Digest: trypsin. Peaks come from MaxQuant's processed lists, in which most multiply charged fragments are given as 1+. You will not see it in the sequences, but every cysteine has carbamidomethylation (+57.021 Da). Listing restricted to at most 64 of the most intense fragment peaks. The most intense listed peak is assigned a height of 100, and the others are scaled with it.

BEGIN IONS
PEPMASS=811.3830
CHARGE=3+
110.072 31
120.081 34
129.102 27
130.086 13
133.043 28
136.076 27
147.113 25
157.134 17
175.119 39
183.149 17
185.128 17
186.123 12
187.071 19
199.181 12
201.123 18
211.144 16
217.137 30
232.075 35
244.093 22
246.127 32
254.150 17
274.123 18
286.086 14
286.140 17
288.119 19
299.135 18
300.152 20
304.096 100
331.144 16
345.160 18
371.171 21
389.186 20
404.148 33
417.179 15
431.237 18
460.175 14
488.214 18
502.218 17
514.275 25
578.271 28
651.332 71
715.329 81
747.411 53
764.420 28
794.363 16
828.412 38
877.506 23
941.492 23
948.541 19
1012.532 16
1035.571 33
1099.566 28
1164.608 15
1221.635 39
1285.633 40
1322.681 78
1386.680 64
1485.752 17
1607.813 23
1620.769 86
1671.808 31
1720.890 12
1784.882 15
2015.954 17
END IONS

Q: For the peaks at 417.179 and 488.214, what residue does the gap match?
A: A difference of 71.035 is observed; it matches alanine (A), residue mass 71.037.

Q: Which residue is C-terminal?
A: R (arginine).

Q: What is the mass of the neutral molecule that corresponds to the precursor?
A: Multiplying (m/z − 1.00728) by 3 gives a neutral mass of 2431.127 Da.

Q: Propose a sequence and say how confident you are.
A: GDMIACLGEVTGESALIHM(ox)QQR
Match confidence: 99%

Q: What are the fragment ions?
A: 110.072 (Imm-H), 133.043 (Imm-C(cam)), 175.119 (y1), 286.086 (b3-H2O), 286.140 (int GEV), 288.119 (int TGE), 300.152 (int LGE), 304.096 (b3), 331.144 (int CLG), 345.160 (int IAC), 389.186 (a4), 417.179 (b4), 431.237 (y3), 488.214 (b5), 514.275 (y4-CH4SO), 578.271 (y4), 651.332 (y5-CH4SO), 715.329 (y5), 764.420 (y6-CH4SO), 828.412 (y6), 941.492 (y7), 948.541 (y8-CH4SO), 1012.532 (y8), 1035.571 (y9-CH4SO), 1099.566 (y9), 1164.608 (y10-CH4SO), 1221.635 (y11-CH4SO), 1285.633 (y11), 1322.681 (y12-CH4SO), 1386.680 (y12), 1485.752 (y13), 1607.813 (y15-CH4SO), 1671.808 (y15), 1720.890 (y16-CH4SO), 1784.882 (y16), 2015.954 (y18)

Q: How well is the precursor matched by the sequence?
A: theoretical_mz=811.3837; error=-0.9 ppm.